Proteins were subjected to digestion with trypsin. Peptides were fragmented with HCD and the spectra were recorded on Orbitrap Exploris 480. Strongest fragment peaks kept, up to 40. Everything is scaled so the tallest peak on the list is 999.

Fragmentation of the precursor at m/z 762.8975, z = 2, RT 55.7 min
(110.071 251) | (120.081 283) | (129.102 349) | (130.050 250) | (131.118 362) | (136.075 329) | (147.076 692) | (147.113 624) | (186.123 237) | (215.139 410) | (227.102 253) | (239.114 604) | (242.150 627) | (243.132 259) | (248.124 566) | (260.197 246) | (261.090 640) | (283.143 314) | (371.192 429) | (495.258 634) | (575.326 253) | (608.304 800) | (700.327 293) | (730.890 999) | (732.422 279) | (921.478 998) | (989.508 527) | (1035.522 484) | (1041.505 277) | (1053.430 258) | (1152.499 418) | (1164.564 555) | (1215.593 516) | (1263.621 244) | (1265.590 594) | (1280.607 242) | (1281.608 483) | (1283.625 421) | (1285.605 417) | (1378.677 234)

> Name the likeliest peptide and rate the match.
LQELNQVHDSLTQ [very likely, 90%]

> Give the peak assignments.
imm(H) (110.071) | y(1)-NH3 (130.050) | y(1) (147.076) | b(2) (242.150) | y(2) (248.124) | b(3) (371.192) | y(6) (700.327) | y(9) (1041.505) | b(10) (1164.564) | y(11) (1283.625)

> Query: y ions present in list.
y1, y2, y6, y9 and y11.

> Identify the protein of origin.
Apolipoprotein L 7a like 1 (Apol7al1, A0A0G2JXY3), residues 402 to 414; the same sequence is also encoded elsewhere (other genes: 2).

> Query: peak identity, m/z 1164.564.
That peak, m/z 1164.564, is b(10): the first 10 residues (LQELNQVHDS), charge 1+.